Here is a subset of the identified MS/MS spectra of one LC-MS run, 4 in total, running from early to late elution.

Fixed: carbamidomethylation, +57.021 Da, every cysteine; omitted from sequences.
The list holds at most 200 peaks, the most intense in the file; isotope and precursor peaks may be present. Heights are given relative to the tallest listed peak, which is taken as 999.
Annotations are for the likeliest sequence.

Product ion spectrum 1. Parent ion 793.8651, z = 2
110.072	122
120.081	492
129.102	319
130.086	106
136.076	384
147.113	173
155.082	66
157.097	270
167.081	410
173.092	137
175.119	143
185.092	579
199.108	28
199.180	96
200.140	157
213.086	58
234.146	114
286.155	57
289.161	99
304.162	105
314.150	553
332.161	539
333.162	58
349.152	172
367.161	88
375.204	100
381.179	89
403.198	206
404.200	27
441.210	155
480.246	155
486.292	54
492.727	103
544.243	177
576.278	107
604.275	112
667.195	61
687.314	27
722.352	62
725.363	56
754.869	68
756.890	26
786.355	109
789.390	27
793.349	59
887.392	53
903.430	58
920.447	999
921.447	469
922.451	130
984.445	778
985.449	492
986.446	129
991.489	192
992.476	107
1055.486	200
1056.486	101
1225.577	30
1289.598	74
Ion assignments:
147.113  y1
234.146  y2
381.179  y3
544.243  y4
786.355  y6
887.392  y7
984.445  y8
492.727  y8++
1055.486  y9
1289.598  y11
129.102  y1-H2O
130.086  y1-NH3
480.246  y4-CH4SO
722.352  y6-CH4SO
920.447  y8-CH4SO
991.489  y9-CH4SO
1225.577  y11-CH4SO
367.161  b4-H2O
173.092  a2
314.150  int. PSF-H2O
332.161  int. PSF
403.198  int. APSF
441.210  int. PTNQ
604.275  int. PTNQY
120.081  F immonium
136.076  Y immonium
333.162  int. PSF 13C
404.200  int. APSF 13C
921.447  y8-CH4SO 13C
922.451  y8-CH4SO 13C2
985.449  y8 13C
986.446  y8 13C2
1056.486  y9 13C
Ranking: {"EAPSFAPTNQYM[Oxidation]SK": 0.99}
PTMs: oxidation on M12 | Precursor error: +4.7 ppm | Matched intensity: 71% | Bonds covered: 9 of 13

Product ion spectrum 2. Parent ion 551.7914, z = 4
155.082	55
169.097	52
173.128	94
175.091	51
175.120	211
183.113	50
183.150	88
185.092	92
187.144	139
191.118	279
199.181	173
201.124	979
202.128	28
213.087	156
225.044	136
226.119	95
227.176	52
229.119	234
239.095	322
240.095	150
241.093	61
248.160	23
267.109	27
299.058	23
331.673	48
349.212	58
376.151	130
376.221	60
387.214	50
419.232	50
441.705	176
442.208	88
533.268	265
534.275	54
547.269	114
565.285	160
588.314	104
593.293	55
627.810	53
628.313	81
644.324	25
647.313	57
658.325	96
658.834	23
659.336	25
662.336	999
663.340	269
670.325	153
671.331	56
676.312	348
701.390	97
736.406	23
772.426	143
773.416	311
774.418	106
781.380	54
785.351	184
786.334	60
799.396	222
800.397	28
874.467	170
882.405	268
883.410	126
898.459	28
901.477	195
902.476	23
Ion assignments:
248.160  y2
349.212  y3
565.285  y5
662.336  y6
331.673  y6++
799.396  y7
898.459  y8
627.810  y12++
229.119  b2
736.406  b6
419.232  b7++
588.314  b11++
547.269  y5-H2O
644.324  y6-H2O
781.380  y7-H2O
201.124  a2
226.119  int. GPA
202.128  a2 13C
628.313  y12++ 13C
663.340  y6 13C
800.397  y7 13C
Ranking: {"DLLKEHTIGPAMVHPSETTK": 0.99}
PTMs: none | Precursor error: +2.6 ppm | Matched intensity: 40% | Bonds covered: 11 of 19

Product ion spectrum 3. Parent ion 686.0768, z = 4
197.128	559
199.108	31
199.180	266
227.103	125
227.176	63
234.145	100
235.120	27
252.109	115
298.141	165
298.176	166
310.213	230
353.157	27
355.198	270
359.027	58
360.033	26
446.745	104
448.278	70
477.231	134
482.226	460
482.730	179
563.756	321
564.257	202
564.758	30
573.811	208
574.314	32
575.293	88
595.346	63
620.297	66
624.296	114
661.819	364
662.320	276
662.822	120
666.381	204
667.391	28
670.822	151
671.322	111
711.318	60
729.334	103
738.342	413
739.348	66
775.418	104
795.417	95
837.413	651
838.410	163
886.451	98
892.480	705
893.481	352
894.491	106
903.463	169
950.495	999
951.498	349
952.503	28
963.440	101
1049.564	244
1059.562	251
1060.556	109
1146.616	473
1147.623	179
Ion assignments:
234.145  y2
448.278  y4
595.346  y5
298.176  y5++
666.381  y6
795.417  y7
892.480  y8
446.745  y8++
252.109  b3
353.157  b4
729.334  b7
963.440  b9
482.226  b9++
563.756  b10++
620.297  b11++
670.822  b12++
711.318  b7-H2O
661.819  b12-H2O++
298.141  int. PEA
482.730  b9++ 13C
564.257  b10++ 13C
564.758  b10++ 13C2
662.320  b12-H2O++ 13C
662.822  b12-H2O++ 13C2
667.391  y6 13C
671.322  b12++ 13C
893.481  y8 13C
894.491  y8 13C2
Ranking: {"GGHTQFTPHYITWYCPEAFTLSK": 0.99}
PTMs: only the fixed ones | Precursor error: +1.3 ppm | Matched intensity: 43% | Bonds covered: 13 of 22
Likely co-fragmented peptide: ILPVIVNFSQDK/2 at m/z 686.90, with b2 227.176, y4 477.231, y5 624.296, y6 738.342, y7 837.413, y8 950.495, y9 1049.564, y10 1146.616

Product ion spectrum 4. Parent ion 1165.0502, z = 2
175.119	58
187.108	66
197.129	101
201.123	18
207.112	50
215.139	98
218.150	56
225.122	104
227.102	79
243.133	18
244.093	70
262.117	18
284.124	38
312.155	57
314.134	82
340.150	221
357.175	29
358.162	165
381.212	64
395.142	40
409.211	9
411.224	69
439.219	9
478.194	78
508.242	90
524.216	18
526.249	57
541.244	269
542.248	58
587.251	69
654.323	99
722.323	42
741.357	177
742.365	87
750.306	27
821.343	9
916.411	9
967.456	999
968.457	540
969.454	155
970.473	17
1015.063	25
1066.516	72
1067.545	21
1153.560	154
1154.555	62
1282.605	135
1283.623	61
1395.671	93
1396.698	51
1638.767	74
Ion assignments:
218.150  y2
381.212  y3
541.244  y4
654.323  y5
741.357  y6
967.456  y8
1066.516  y9
1153.560  y10
1282.605  y11
1395.671  y12
1638.767  y14
243.133  b2
358.162  b3
201.123  y2-NH3
524.216  y4-NH3
225.122  b2-H2O
340.150  b3-H2O
439.219  b4-H2O
526.249  b5-H2O
916.411  b8-H2O
215.139  a2
187.108  int. VS
197.129  int. VP
227.102  int. PE
244.093  int. NE
262.117  int. FN
314.134  int. PES
357.175  int. NEL
478.194  int. SFNE
587.251  int. PESLC
542.248  y4 13C
742.365  y6 13C
968.457  y8 13C
969.454  y8 13C2
1154.555  y10 13C
Ranking: {"ELDVSFNELESVPESLCYAK": 0.99}
PTMs: only the fixed ones | Precursor error: +1.2 ppm | Matched intensity: 87% | Bonds covered: 13 of 19

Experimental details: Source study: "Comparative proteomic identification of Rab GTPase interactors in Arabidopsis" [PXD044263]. Taxonomy: Arabidopsis thaliana. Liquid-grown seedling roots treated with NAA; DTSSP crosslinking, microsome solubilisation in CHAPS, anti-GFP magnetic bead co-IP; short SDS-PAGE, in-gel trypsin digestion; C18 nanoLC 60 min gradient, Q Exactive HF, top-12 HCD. Experimental condition: strain: Col-0; material: roots; treatment: naphthyl acetic acid; dose: 5 µM; time: 3 days after treatment (17 days growth); medium: 0.3x Murashige and Skoog, 1% sucrose, liquid; extract: anti-GFP co-immunoprecipitation of crosslinked microsomes. Peptides were produced with trypsin as the protease.